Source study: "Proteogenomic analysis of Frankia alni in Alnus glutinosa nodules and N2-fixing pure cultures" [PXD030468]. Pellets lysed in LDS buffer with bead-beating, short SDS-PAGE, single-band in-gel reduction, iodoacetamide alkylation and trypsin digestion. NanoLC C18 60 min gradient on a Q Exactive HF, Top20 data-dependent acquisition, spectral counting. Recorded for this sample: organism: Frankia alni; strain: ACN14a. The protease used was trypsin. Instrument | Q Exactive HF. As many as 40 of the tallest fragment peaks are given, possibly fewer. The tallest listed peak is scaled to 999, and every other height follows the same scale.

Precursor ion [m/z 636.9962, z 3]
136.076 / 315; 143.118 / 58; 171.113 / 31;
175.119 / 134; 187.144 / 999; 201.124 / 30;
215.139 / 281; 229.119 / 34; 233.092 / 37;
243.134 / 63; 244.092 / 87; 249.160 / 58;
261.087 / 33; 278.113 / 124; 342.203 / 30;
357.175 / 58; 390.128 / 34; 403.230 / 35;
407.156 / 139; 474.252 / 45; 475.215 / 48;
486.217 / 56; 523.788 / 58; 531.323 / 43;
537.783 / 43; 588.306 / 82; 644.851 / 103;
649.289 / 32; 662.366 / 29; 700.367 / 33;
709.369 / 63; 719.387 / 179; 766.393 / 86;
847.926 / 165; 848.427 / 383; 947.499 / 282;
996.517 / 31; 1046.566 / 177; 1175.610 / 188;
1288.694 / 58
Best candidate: TLYNELEVVEGMKLDR (confidence 99%)
Chemical formula: C83H137N21O28S
Theoretical neutral mass: 1907.9663 Da
Cleavages seen: 13 of 15
Measured neutral mass: 1907.967 Da
Residues the ladder does not order: T1-L2, L14-D15
Fragment matches: 136.076 = Y immonium | 175.119 = y1+ | 187.144 = a2+ | 201.124 = internal EV-CO | 215.139 = b2+ | 229.119 = internal EV | 243.134 = internal EL | 244.092 = internal NE | 278.113 = internal YN | 342.203 = internal LEV | 357.175 = internal NEL | 403.230 = y3+ | 407.156 = internal YNE | 474.252 = y8++ | 475.215 = b4-NH3+ | 486.217 = internal NELE | 523.788 = y9++ | 531.323 = y4+ | 588.306 = y10++ | 644.851 = y11++ | 662.366 = y5+ | 700.367 = y12-H2O++ | 709.369 = y12++ | 719.387 = y6+ | 766.393 = y13++ | 847.926 = y14++ | 848.427 = y7+ | 947.499 = y8+ | 1046.566 = y9+ | 1175.610 = y10+ | 1288.694 = y11+